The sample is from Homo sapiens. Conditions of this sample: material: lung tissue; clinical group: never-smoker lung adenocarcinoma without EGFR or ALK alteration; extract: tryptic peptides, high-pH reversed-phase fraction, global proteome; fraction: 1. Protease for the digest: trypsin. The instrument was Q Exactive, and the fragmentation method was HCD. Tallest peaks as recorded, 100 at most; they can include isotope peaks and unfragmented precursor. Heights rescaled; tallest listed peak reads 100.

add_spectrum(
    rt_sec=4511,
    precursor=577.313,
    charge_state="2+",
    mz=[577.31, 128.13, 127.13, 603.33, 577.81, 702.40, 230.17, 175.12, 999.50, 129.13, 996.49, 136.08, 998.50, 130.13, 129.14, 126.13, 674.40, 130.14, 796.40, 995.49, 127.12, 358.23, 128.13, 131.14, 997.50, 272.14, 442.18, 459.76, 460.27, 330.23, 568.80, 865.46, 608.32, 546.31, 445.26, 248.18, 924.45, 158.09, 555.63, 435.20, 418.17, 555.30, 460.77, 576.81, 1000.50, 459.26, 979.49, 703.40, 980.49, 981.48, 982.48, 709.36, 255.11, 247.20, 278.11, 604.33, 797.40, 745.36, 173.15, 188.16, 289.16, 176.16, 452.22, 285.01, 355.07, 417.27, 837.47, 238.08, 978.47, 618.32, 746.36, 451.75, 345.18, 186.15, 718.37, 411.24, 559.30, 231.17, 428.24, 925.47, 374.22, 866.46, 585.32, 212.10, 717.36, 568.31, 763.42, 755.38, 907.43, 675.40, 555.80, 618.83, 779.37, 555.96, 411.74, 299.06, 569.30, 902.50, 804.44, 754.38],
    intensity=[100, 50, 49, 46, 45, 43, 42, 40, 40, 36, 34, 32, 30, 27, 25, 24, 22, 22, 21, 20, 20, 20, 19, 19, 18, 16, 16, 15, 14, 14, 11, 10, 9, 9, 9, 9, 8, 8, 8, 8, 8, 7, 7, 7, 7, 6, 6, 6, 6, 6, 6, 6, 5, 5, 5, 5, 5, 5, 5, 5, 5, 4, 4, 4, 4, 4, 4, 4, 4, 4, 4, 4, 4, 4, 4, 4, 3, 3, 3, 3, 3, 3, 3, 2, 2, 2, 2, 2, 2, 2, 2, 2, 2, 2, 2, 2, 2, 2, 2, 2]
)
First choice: [TMT6plex]-QSTGVYNR [confident, 99%]
Chemical formula: C46[13C]4H81N14[15N]O16; Monoisotopic mass: 1152.6090 Da; Backbone bonds with an ion: 7 of 7; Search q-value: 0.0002; Protein match: Leiomodin-1 (LMOD1, P29536); Position in protein: 58-65; Protein's organism: Homo sapiens
Labelled peaks:
reporter ion: 126.13
reporter ion: 127.12
reporter ion: 127.13
reporter ion: 128.13
reporter ion: 128.13
reporter ion: 129.13
reporter ion: 129.14
reporter ion: 130.13
reporter ion: 130.14
reporter ion: 131.14
imm(Y): 136.08
y1-NH3: 158.09
y1: 175.12
whole tag: 230.17
whole tag iso1: 231.17
y2-NH3: 272.14
int. YN: 278.11
y2: 289.16
a1: 330.23
int. STGV: 345.18
b1: 358.23
a2: 417.27
b2-NH3: 428.24
y3-NH3: 435.20
b2: 445.26
y3: 452.22
b3: 546.31
parent-H2O++: 568.31
parent-NH3++: 568.80
parent-NH3++ iso1: 569.30
parent++: 577.31
parent++ iso1: 577.81
b4-H2O: 585.32
b4: 603.33
b4 iso1: 604.33
y5: 608.32
a5: 674.40
a5 iso1: 675.40
b5: 702.40
b5 iso1: 703.40
y6: 709.36
y7-NH3: 779.37
y7: 796.40
y7 iso1: 797.40
a6: 837.47
b6: 865.46
b6 iso1: 866.46